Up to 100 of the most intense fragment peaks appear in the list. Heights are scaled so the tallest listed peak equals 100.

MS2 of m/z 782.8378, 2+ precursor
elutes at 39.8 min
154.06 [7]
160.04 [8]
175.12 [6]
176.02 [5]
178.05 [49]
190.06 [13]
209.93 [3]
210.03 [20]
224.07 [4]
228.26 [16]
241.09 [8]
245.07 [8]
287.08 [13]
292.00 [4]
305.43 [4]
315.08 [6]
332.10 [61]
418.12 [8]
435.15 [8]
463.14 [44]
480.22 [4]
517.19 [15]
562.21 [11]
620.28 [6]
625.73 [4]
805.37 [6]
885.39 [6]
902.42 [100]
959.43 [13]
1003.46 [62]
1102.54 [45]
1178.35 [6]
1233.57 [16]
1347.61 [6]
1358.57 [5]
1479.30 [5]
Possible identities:
* [Carbamidomethyl]-C[Carbamidomethyl]NMVTPGQSC[Carbamidomethyl]PTR - 90%
Molecular formula: C60H101N21O22S3
Stretches of unproven order: G7-Q8, S9-T12
Interpreted peaks: 175.12 y1, 190.06 a1, 315.08 b2-NH3, 332.10 b2, 435.15 a3, 463.14 b3, 562.21 b4, 620.28 y5, 805.37 y7, 885.39 y8-NH3, 902.42 y8, 1003.46 y9, 1102.54 y10, 1233.57 y11, 1347.61 y12

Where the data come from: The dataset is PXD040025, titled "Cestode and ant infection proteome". Source organism: Temnothorax nylanderi. Protease: trypsin. Spectra from Q Exactive HF, fragmentation method HCD.